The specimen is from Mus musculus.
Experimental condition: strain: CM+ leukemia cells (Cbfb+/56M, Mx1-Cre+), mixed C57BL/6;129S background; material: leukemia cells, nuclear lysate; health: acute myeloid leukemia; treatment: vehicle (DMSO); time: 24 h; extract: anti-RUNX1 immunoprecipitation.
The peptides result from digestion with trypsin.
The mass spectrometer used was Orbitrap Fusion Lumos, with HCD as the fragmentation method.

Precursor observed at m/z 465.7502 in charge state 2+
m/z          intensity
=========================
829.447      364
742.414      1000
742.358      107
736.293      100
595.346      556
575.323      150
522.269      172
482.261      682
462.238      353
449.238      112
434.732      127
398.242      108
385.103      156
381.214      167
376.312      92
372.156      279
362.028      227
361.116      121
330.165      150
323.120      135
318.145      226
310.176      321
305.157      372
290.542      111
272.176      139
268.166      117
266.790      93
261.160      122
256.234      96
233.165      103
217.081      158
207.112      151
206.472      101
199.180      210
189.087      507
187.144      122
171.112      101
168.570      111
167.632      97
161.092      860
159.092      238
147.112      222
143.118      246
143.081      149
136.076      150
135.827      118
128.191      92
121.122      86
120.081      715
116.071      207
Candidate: TSFLTAYK
Conf.: 99%
Competing matches: none found
Modified residues: none
Elemental formula: C44H67N9O13
Intensity explained: 53%
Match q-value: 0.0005
Protein: Dedicator of cytokinesis protein 2 (Dock2, Q8C3J5)
Position in protein: 1466-1473
Protein's organism: Mus musculus
Measured neutral mass: 929.486 Da
Residues whose order the peaks leave open: none
Ions assigned: F immonium (120.081), Y immonium (136.076), y1 (147.112), a2 (161.092), b2 (189.087), FL-CO internal (233.165), FL internal (261.160), y2 (310.176), b3-H2O (318.145), y3 (381.214), b4 (449.238), y4 (482.261), y5 (595.346), y6 (742.414), y7 (829.447)